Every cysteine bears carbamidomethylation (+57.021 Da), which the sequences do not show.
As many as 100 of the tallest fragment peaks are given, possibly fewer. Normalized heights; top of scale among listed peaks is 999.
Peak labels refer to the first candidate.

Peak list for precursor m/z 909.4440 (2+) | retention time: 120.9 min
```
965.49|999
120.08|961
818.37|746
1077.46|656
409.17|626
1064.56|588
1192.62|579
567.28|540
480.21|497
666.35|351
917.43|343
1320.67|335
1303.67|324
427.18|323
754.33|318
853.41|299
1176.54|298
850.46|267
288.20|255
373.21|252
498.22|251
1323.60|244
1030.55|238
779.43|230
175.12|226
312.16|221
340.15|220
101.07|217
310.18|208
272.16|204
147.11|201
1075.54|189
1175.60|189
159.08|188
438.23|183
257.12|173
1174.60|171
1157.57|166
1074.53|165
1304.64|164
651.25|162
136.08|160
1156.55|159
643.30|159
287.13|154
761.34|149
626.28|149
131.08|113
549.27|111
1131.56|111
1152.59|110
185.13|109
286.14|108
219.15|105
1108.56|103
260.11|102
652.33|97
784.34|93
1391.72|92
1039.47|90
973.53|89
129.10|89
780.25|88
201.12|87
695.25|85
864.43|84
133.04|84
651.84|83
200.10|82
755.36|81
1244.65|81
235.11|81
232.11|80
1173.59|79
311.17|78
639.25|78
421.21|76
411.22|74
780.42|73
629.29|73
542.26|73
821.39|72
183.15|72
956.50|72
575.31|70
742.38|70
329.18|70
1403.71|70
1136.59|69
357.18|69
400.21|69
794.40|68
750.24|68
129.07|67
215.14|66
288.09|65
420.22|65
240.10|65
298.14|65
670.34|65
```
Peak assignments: y1 +K = 147.11, y2 +Y = 310.18, y3 +Q = 438.23, y4 +E = 567.28, y5 +V = 666.35, y6 +L = 779.43, y7 +A = 850.46, y8 +D = 965.49, y9 +V = 1064.56, y10 +Q = 1192.62, y11 +Q = 1320.67, y12 +A = 1391.72, b3 +(pyro)-QDI = 340.15, b4 +S = 427.18, b5 +A = 498.22, b6 +Q = 626.28, b7 +Q = 754.33, b8 +V = 853.41, b10 +DA = 1039.47, y1-H2O = 129.10, y3-H2O = 420.22, y3-NH3 = 421.21, y4-H2O = 549.27, y10-H2O = 1174.60, y10-NH3 = 1175.60, y11-NH3 = 1303.67, y11-H2O 2+ = 651.84, y11-NH3 2+ = 652.33, b4-H2O = 409.17, b5-H2O = 480.21, a3 = 312.16, internal AL = 185.13, internal AQ = 200.10, internal IS = 201.12, internal QQ = 257.12, internal VDA = 286.14, internal SAQ = 287.13, internal VEQ = 357.18, imm(Q) = 101.07, imm(Y) = 136.08
Peptide call: (pyro)-QDISAQQVDALVEQYK (0.99)
Explained intensity: 52%; Cleavages seen: 13 of 15; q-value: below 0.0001; Precursor neutral mass: 1816.873 Da
Further peaks fit a co-eluting peptide: SALTPAEAATGADFVFVCVGNDEDLR, 3+, precursor 909.10. Ions: b2 = 159.08, y1 = 175.12, b3 = 272.16, y2 = 288.20, b4 = 373.21, b7 = 670.34, y6 = 761.34, y7 = 818.37, y8 = 917.43, y9 = 1077.46, b13 = 1156.55, y10 = 1176.54, y11 = 1323.60

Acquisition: The protease here was trypsin. The spectra come from Orbitrap Exploris 480, and fragmentation was by HCD.